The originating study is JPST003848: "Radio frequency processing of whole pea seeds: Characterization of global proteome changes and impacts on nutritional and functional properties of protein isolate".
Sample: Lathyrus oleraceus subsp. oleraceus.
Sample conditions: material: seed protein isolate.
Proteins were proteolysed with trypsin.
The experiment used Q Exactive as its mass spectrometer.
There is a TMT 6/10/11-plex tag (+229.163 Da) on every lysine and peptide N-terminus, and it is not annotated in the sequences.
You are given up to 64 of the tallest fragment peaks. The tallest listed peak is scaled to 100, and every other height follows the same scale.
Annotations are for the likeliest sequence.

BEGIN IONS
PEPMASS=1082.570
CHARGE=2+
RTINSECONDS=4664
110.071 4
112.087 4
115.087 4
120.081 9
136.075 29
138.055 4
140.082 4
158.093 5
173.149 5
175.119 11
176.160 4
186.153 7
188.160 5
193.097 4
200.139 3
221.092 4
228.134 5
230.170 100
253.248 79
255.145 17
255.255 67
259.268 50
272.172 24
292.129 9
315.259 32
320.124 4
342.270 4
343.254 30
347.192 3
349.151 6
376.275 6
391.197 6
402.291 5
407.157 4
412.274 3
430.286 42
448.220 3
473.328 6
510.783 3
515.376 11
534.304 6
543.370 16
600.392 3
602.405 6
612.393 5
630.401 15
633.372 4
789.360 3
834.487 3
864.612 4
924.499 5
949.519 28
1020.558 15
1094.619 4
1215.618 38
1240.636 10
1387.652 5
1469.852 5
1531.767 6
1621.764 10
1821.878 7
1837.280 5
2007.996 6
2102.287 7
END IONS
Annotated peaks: 230.170 [whole tag], 430.286 [b2], 1215.618 [y10], 315.259 [a1], 343.254 [b1], 136.075 [Imm-Y], 949.519 [b7], 272.172 [y2], 255.145 [y2-NH3], 543.370 [b3], 1020.558 [b8], 630.401 [b4], 515.376 [a3], 175.119 [y1], 1621.764 [y14], 1240.636 [b10], 292.129 [YQ internal], 120.081 [Imm-F], 1821.878 [y16], 602.405 [a4], 349.151 [GYQ internal], 1531.767 [b12], 391.197 [YQV internal], 534.304 [y4], 158.093 [y1-NH3], 1387.652 [y12], 924.499 [y7], 612.393 [b4-H2O], 228.134 [QV internal], 402.291 [a2], 112.087 [Imm-R-NH3], 407.157 [SFGD internal], 320.124 [FGD internal], 193.097 [YG-CO internal], 221.092 [YG internal], 633.372 [y5], 448.220 [GYQV internal], 412.274 [b2-H2O], 200.139 [QV-CO internal], 834.487 [b6]
Match: ISLSFGDAYGYQVYVPR
Confidence in the match: 99%
Elemental formula: C99[13C]4H151N22[15N]O28 | Bonds covered: 13 of 16 | Source protein: Uncharacterized protein (KIW84_058306, A0A9D5ANV8) | Position in protein: 73-89 | Protein's organism: Pisum sativum | Observed mass: 2163.125 Da